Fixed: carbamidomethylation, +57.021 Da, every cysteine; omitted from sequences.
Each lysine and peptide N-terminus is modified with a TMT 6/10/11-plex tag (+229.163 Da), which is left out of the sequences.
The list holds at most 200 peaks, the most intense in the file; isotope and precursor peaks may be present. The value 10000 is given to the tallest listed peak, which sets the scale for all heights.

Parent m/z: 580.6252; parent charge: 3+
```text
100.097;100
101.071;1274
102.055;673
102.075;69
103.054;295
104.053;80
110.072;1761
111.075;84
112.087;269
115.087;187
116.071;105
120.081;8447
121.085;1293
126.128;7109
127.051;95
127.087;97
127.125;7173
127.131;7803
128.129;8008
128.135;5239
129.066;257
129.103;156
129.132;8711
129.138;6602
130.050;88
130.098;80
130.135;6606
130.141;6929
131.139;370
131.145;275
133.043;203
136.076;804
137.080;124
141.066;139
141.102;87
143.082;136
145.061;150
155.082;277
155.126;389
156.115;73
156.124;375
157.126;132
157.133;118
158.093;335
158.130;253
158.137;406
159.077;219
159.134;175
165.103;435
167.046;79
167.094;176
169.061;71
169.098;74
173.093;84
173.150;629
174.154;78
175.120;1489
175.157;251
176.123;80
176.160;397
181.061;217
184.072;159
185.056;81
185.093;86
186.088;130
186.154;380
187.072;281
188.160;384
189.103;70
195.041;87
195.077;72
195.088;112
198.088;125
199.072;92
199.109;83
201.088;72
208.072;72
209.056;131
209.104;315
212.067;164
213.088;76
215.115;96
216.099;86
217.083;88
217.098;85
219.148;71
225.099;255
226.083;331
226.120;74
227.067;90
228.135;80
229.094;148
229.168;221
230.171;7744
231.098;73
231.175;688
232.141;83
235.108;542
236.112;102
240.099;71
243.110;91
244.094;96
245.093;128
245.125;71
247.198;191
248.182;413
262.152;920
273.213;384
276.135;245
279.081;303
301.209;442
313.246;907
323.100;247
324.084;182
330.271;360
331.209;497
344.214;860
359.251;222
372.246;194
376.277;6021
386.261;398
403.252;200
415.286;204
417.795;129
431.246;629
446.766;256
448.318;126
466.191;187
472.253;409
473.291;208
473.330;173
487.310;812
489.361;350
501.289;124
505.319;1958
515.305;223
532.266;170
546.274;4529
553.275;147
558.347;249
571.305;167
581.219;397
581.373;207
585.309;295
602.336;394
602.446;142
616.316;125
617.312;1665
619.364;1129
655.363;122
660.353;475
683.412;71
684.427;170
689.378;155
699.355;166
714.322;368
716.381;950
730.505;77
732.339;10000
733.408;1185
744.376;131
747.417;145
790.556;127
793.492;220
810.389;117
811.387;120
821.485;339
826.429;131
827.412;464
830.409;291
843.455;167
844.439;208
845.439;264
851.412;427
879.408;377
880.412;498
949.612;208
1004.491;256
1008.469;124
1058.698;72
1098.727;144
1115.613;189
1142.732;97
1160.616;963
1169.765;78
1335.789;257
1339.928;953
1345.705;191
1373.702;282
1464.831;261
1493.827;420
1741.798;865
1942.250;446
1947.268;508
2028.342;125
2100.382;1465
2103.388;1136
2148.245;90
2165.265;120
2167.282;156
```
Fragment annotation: 376.277 [y1], 505.319 [y2], 619.364 [y3], 733.408 [y4], 344.214 [b1], 431.246 [b2], 546.274 [b3], 617.312 [b4], 732.339 [b5], 879.408 [b6], 359.251 [y1-NH3], 487.310 [y2-H2O], 602.336 [y3-NH3], 716.381 [y4-NH3], 843.455 [y5-H2O], 844.439 [y5-NH3], 553.275 [y7-H2O^2], 714.322 [b5-H2O], 403.252 [a2], 851.412 [a6], 159.077 [int DA-CO], 187.072 [int DA], 215.115 [int QN-CO], 216.099 [int NE-CO], 226.083 [int NE-H2O], 229.094 [int NN], 243.110 [int QN], 244.094 [int NE], 276.135 [int FQ], 101.071 [imm. Q], 102.055 [imm. E], 120.081 [imm. F], 230.171 [cleaved tag], 126.128 [reporter ion], 127.125 [reporter ion], 127.131 [reporter ion], 128.129 [reporter ion], 128.135 [reporter ion], 129.132 [reporter ion], 129.138 [reporter ion], 130.135 [reporter ion], 130.141 [reporter ion], 131.139 [reporter ion], 131.145 [reporter ion], 102.075 [imm. Q+i], 121.085 [imm. F+i], 231.175 [cleaved tag+i]
Interpretation: NSDADFQNNEK - 99%
Mods: only the fixed ones | Elemental formula: C67[13C]8H116N18[15N]2O27 | Explained intensity: 75% | Protein: E3 SUMO-protein ligase NSE2 (NSMCE2, Q96MF7) | Protein's organism: Homo sapiens

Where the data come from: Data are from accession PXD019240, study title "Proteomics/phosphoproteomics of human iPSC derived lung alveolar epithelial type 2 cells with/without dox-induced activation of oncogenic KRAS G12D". Sample source (organism): Homo sapiens. Tryptic digestion, TMT 10-plex labelling of eight samples, pooling, basic reversed-phase HPLC into 12 fractions; each fraction analysed directly for proteome and after phosphopeptide enrichment; HCD on Q Exactive HF-X; MaxQuant/Andromeda peak lists. Sample conditions: strain: iPSC line with NKX2-1 GFP and SFTPC tdTomato reporters; material: iPSC-derived alveolar epithelial type 2 cells; genotype: doxycycline-inducible KRAS G12D in AAVS1; extract: whole proteome; tmt mix: doxycycline vs vehicle. The proteins had been digested by trypsin. The mass spectrometer used for acquisition was Q Exactive HF-X. Fragments with a clear isotope pattern were recalculated as singly charged ions.